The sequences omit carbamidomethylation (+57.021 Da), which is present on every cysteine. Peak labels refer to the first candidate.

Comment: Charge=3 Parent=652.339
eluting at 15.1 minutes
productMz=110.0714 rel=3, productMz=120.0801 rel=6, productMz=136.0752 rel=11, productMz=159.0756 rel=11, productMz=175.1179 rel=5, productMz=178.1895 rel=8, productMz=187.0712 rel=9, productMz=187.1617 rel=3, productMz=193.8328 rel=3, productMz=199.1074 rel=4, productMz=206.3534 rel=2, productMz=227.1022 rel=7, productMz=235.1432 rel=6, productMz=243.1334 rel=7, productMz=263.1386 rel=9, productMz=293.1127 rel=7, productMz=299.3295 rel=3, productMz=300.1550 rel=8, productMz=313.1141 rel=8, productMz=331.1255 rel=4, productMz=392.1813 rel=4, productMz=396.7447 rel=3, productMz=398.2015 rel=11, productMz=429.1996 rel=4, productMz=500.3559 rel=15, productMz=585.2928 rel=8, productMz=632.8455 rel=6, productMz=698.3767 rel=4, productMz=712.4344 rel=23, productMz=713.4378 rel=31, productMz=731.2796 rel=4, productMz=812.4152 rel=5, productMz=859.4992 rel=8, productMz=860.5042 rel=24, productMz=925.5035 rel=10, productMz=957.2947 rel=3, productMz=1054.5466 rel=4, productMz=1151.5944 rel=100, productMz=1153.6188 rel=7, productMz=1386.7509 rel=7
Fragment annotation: y1 = 175.1179, y4 = 585.2928, y5 = 698.3767, y6 = 812.4152, y7 = 925.5035, y8 = 1054.5466, y9 = 1151.5944, y10 2+ = 632.8455, b2 = 187.0712, b3 = 300.1550, b4 = 429.1996, y6-NH3 2+ = 398.2015, a2 = 159.0756, int(PE-CO) = 199.1074, int(PE) = 227.1022, int(YV-CO) = 235.1432, int(LE) = 243.1334, int(YV) = 263.1386, int(EY) = 293.1127, int(EYV) = 392.1813, imm H = 110.0714, imm Y = 136.0752
Peptide call: DALEYVIPELNIHCLR, 0.99
Mods: only the fixed ones; Chemical formula: C87H139N23O26S; Calculated monoisotopic mass: 1953.9982 Da; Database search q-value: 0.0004; Measured neutral mass: 1953.995 Da

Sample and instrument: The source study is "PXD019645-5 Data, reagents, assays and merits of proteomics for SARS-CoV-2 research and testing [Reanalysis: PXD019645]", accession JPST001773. The protease here was trypsin. Tandem mass spectra were obtained on Orbitrap Fusion Lumos.